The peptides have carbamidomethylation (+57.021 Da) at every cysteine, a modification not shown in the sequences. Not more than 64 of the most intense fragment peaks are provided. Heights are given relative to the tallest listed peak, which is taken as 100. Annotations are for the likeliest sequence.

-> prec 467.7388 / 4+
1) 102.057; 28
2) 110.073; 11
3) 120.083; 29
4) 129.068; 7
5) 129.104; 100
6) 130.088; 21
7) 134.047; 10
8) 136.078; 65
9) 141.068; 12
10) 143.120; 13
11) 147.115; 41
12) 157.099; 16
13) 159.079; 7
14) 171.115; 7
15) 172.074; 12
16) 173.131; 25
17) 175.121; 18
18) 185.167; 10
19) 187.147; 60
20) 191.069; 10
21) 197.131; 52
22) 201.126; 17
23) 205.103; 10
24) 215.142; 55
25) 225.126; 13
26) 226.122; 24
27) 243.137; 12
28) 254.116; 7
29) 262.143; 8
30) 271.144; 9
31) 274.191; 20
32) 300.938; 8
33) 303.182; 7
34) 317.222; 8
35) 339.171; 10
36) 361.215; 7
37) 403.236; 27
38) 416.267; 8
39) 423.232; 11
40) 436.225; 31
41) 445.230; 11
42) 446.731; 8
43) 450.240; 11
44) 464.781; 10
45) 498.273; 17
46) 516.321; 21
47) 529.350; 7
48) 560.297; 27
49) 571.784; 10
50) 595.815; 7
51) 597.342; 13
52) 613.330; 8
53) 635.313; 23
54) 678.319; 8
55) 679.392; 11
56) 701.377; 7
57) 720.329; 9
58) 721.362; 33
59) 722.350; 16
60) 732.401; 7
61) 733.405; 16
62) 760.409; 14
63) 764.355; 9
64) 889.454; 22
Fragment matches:
147.115,y1
423.232,y3
635.313,y5
764.355,y6
446.731,y7 2+
560.297,y10 2+
595.815,y11 2+
678.319,b6
129.104,y1-H2O
130.088,y1-NH3
159.079,a2
102.057,immonium E
120.083,immonium F
First choice: ADKFESAGGIKEPDFEK
Certainty: low, 45%
Close rivals: ADKFESAGGLKEPDFEK, low, 45%
The I/L forms fit the peaks equally well.
Observed mass: 1866.926 Da
Probably co-isolated: ELNGVEYVHVDK (3+, m/z 467.91): b2 243.137, y2 262.143, y3 361.215, y4 498.273, y5 597.342, y6 760.409, y7 889.454

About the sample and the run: The sample: material: bacterial cells; medium: meat simulation medium; time: exponential growth phase. Digestion enzyme: trypsin. MS/MS on Q Exactive HF-X, fragmentation by HCD.